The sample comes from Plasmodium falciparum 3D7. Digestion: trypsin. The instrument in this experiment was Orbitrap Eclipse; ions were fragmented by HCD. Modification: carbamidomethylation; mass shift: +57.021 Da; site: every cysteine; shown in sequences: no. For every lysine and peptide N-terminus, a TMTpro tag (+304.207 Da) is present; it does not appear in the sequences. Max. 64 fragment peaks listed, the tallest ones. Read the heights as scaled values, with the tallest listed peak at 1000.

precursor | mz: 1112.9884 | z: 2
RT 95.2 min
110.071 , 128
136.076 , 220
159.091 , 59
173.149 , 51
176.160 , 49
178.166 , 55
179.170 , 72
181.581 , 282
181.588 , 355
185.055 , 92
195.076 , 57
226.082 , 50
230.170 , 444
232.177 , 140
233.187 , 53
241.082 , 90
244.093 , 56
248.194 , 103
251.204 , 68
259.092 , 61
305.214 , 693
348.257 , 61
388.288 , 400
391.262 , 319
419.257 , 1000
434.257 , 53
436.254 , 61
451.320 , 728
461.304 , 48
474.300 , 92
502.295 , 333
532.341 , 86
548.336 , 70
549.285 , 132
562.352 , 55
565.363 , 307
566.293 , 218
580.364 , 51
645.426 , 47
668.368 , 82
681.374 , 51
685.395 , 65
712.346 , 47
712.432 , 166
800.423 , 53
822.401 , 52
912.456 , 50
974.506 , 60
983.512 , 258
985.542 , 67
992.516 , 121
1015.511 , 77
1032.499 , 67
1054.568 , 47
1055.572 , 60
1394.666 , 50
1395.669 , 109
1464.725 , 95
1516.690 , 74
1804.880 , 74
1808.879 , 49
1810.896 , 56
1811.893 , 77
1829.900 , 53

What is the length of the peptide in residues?
Number of residues: 12.

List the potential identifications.
- NM(+15.99)PS(+79.97)NES(+79.97)CLFNK: 99%

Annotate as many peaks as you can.
305.214: cleaved tag, 391.262: a1, 419.257: b1, 451.320: y1, 502.295: b2-CH4SO, 548.336: y2-NH3, 565.363: y2, 566.293: b2, 712.432: y3, 985.542: y5, 1054.568: y6-H3PO4, 1055.572: y6-H3PO4+i

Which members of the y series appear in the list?
y1, y2, y3 and y5.

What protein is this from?
Oxidation resistance protein 1 (PF3D7_0919800, Q8I2V5), residues 968 to 979.

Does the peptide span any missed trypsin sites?
None present.

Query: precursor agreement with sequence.
Theoretical m/z = 1112.9869, thus error = +1.4 ppm.